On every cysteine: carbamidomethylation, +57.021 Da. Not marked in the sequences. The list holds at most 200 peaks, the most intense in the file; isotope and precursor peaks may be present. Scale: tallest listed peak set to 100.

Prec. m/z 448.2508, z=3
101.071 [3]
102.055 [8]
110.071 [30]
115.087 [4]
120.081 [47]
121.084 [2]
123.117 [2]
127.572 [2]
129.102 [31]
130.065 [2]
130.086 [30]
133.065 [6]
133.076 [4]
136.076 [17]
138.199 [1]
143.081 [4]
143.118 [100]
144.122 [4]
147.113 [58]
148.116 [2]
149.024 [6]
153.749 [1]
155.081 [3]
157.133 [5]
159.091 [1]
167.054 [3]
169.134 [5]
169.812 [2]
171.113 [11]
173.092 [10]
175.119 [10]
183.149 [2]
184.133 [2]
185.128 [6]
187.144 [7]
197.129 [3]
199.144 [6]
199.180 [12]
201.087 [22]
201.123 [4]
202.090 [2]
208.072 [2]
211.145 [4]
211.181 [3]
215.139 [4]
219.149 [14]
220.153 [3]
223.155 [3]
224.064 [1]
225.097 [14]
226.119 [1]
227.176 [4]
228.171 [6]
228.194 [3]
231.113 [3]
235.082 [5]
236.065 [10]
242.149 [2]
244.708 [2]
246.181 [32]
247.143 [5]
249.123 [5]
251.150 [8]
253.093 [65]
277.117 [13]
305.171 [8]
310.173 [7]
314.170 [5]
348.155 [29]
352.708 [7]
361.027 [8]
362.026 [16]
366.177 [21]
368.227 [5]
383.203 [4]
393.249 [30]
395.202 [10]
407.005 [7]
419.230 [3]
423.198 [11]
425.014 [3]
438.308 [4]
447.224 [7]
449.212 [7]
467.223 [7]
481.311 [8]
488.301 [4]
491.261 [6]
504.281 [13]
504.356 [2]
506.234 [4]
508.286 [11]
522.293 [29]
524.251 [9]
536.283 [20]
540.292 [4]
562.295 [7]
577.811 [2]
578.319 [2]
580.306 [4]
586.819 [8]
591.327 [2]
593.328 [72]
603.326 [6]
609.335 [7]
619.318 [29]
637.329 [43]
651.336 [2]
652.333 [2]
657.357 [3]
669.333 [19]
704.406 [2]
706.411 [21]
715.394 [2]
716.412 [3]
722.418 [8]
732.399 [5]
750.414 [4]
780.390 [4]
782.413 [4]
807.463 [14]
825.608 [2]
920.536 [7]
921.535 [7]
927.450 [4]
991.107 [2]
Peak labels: 147.11 y1 +K | 246.18 y2 +V | 393.25 y3 +F | 197.13 y3²⁺ | 522.29 y4 +E | 593.33 y5 +A | 706.41 y6 +L | 807.46 y7 +T | 920.54 y8 +L | 586.82 y10²⁺ +DH | 171.11 b2 +GL | 423.20 b4 +DH | 536.28 b5 +L | 637.33 b6 +T | 750.41 b7 +L | 129.10 y1-H2O | 130.09 y1-NH3 | 228.17 y2-H2O | 504.28 y4-H2O | 577.81 y10-H2O²⁺ | 619.32 b6-H2O | 732.40 b7-H2O | 143.12 a2 | 395.20 a4 | 508.29 a5 | 609.34 a6 | 722.42 a7 | 157.13 int LA-CO | 173.09 int AE-CO | 185.13 int LA | 187.14 int LT-CO | 201.09 int AE | 215.14 int LT | 219.15 int FV-CO | 223.16 int HL-CO | 225.10 int DH-CO | 247.14 int FV | 249.12 int EF-CO | 251.15 int HL | 253.09 int DH | 277.12 int EF | 314.17 int LAE | 348.16 int AEF | 366.18 int LDH | 447.22 int AEFV | 467.22 int DHLT | 102.06 imm(E) | 110.07 imm(H) | 120.08 imm(F) | 121.08 imm(F) iso1 | 144.12 a2 iso1 | 148.12 y1 iso1 | 202.09 int AE iso1 | 220.15 int FV-CO iso1 | 921.54 y8 iso1
Likeliest peptide: GLDHLTLAEFVK 0.99
Mass error: +1.0 ppm
Matched intensity: 75%
From protein: Envoplakin (evplb, A0AC58J0P1)
Organism: Danio rerio
Precursor neutral mass: 1341.731 Da

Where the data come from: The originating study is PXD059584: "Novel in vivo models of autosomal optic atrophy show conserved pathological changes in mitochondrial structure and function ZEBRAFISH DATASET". The specimen is from Danio rerio. Sample details: material: larval heads. The protease used was trypsin. The experiment used Q Exactive as its mass spectrometer. Note that fragments of known charge are reported as if singly charged.